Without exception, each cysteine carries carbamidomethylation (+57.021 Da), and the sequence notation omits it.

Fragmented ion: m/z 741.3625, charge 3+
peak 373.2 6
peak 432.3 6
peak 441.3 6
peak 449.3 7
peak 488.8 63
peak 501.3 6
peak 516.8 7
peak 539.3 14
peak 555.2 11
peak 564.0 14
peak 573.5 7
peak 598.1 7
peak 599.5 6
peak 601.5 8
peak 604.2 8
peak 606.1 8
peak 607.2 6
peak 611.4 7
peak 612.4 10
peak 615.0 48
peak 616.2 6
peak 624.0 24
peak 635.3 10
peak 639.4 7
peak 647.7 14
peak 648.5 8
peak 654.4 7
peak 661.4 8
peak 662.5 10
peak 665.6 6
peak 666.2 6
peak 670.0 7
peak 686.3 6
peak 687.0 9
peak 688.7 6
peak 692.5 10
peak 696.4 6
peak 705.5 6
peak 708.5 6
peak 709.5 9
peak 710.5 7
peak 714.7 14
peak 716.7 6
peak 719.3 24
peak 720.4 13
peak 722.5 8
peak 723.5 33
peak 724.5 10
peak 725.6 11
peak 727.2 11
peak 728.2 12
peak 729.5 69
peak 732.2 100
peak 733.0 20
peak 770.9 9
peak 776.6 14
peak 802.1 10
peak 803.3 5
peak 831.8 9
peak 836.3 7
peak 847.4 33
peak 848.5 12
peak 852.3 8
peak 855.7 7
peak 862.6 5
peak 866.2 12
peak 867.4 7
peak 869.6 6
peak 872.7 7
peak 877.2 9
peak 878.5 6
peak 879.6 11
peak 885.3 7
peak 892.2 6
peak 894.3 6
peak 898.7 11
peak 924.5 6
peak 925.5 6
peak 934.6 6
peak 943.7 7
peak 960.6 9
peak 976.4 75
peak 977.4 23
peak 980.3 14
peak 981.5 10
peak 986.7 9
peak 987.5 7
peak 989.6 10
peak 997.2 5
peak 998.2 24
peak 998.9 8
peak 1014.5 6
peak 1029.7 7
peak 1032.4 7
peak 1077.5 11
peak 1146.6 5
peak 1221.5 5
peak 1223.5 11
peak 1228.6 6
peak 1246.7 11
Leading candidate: EDTSQTKLELTPEEETMIK
Confidence in the match: high, 99%
Modifications: none | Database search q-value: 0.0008
Peak labels: y8++ at 488.8, b9++ at 516.8, y9++ at 539.3, b10++ at 573.5, y5-NH3 at 604.2, b11-H2O++ at 615.0, b11++ at 624.0, b6 at 662.5, y14++ at 831.8, b15++ at 866.2, y7 at 879.6, y8 at 976.4, y8 M+1 at 977.4, y17++ at 989.6, b9 at 1032.4, y9 at 1077.5, b11 at 1246.7

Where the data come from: The sample was prepared from Magallana gigas. Recorded for this sample: material: gill mitochondria; extract: phosphoprotein-enriched mitochondrial proteins. Proteins were subjected to digestion with trypsin. Fragmentation was done with CID. Expect fragment mass errors of up to 0.5 m/z.